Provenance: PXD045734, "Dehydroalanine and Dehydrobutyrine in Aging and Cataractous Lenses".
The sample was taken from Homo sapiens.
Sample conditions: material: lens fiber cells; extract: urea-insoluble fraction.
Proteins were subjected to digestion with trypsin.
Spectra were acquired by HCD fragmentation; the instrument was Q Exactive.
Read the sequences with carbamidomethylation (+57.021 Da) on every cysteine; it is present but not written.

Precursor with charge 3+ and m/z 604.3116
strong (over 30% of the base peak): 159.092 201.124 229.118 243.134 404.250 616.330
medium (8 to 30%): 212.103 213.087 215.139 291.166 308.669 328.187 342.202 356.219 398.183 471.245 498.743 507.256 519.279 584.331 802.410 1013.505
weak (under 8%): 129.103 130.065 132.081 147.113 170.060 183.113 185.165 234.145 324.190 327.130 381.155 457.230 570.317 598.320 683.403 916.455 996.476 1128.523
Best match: DLIELVDPNWPDLGSK
Confidence: confident, 99%
Modifications: none | Molecular formula: C82H127N19O27 | Precursor mass error: -1.1 ppm | Share of listed intensity explained: 93% | Backbone bonds with an ion: 14 of 15 | Protein: Lactase-like protein (LCTL, Q6UWM7) | Protein positions: 367-382
Peak annotations:
129.103,y1-H2O
147.113,y1
159.092,Imm-W
201.124,a2
212.103,PN internal
213.087,DP internal
215.139,IE-CO internal
229.118,b2
234.145,y2
243.134,IE internal
291.166,y3
308.669,y6++
324.190,b3-H2O
327.130,DPN internal
328.187,LVD internal
342.202,b3
356.219,LIE internal
398.183,PNW internal
404.250,y4
457.230,ELVD internal
471.245,b4
498.743,y9-NH3++
507.256,y9++
519.279,y5
584.331,b5
616.330,y6
683.403,b6
802.410,y7
916.455,y8
996.476,y9-NH3
1013.505,y9
1128.523,y10